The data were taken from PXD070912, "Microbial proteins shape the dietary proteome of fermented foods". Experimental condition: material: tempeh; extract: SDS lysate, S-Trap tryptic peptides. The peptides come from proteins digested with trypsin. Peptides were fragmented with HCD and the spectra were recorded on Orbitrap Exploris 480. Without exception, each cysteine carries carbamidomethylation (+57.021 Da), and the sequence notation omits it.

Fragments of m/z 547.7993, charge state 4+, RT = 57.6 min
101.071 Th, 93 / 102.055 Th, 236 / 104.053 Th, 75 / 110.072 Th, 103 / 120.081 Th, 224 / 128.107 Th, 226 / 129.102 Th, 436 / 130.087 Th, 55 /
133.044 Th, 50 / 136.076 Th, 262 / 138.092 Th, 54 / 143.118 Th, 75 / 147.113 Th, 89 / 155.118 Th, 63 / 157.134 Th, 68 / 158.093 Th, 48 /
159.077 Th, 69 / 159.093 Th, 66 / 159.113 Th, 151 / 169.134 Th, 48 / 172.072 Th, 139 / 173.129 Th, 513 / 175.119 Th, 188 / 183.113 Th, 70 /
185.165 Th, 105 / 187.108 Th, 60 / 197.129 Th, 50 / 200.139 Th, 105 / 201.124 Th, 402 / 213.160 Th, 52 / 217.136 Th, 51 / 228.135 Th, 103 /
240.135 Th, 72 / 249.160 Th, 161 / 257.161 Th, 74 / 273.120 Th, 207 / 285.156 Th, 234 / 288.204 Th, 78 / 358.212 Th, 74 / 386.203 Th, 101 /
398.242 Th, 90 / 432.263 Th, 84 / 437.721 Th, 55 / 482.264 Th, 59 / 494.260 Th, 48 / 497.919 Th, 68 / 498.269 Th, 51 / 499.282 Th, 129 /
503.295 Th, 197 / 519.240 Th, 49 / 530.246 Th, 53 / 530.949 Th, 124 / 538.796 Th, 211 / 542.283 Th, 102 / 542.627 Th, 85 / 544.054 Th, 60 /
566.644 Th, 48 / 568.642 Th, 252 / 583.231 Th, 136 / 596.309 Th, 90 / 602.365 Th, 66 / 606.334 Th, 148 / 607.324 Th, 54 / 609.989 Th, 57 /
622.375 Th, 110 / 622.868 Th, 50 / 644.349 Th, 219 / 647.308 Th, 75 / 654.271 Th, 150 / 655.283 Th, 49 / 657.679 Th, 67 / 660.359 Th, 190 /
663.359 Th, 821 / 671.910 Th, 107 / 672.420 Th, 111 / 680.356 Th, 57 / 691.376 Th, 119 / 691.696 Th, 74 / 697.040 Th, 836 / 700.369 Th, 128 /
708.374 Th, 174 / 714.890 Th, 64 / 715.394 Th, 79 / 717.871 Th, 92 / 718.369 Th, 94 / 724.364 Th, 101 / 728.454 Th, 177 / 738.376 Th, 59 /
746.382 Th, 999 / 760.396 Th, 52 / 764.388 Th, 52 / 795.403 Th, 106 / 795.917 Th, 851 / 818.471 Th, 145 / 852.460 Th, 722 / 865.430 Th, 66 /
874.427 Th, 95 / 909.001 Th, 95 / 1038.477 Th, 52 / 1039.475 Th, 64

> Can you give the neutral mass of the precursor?
Using (m/z − 1.00728) × 4, the mass is 2187.168 Da.

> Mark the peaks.
175.119	y1 +R
538.796	y9++
596.309	y10++ +D
660.359	y11++ +K
717.871	y12++ +D
746.382	y13++ +G
497.919	y13+++
795.917	y14++ +V
530.949	y14+++
852.460	y15++ +L
568.642	y15+++
909.001	y16++ +I
606.334	y16+++
644.349	y17+++ +N
663.359	y18+++ +G
697.040	y19+++ +T
201.124	b2 +VT
700.369	b14++
158.093	y1-NH3
183.113	b2-H2O
240.135	b3-H2O
691.376	b14-H2O++
173.129	a2
159.077	TG internal
172.072	GN internal
185.165	LV-CO internal
200.139	NI-CO internal
213.160	LV internal
228.135	NI internal
273.120	TGN internal
285.156	GNI internal
386.203	TGNI internal
398.242	GNIL internal
136.076	immonium Y
718.369	y12++ 13C

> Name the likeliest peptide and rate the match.
VTGNILVGDKDSLSYPRTPR
Probability correct: 0.99
Other candidates: -

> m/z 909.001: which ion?
The peak at m/z 909.001 is the ion y16++, which here means the last 16 residues (ILVGDKDSLSYPRTPR), charge 2+.

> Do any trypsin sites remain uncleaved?
The number of missed sites is 2: after K10 and R17.